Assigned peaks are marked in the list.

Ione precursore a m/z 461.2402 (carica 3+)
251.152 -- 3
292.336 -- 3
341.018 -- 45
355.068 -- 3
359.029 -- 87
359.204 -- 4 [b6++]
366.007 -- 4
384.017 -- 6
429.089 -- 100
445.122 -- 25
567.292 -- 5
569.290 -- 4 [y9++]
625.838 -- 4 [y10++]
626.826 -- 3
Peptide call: MLKSEKEEM[Oxidation]IK
ID confidence: 90%
PTMs: oxidation on M9 | Monoisotopic mass: 1380.6993 Da | Mass error: -0.4 ppm | Intensity explained: 4% | From protein: Large ribosomal subunit protein uL10 (rplJ, Q1D7U5) | Position in protein: 1-11 | Taxon: Myxococcus xanthus | Measured neutral mass: 1380.699 Da | Order taken from the database: K3-K6, E7-K11

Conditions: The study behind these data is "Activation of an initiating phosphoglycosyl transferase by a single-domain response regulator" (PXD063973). Sample species: Myxococcus xanthus DK 1622. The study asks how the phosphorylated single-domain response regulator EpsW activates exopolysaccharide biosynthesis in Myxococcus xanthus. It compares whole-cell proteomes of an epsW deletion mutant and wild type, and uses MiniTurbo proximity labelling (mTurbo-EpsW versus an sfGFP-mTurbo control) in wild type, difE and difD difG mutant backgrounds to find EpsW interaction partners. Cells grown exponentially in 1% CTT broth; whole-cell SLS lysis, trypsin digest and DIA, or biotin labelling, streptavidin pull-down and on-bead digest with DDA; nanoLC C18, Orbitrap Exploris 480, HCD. Experimental condition: strain: DK1622 background; material: cells. Enzymatic digestion was performed using trypsin. These are HCD spectra acquired on Orbitrap Exploris 480.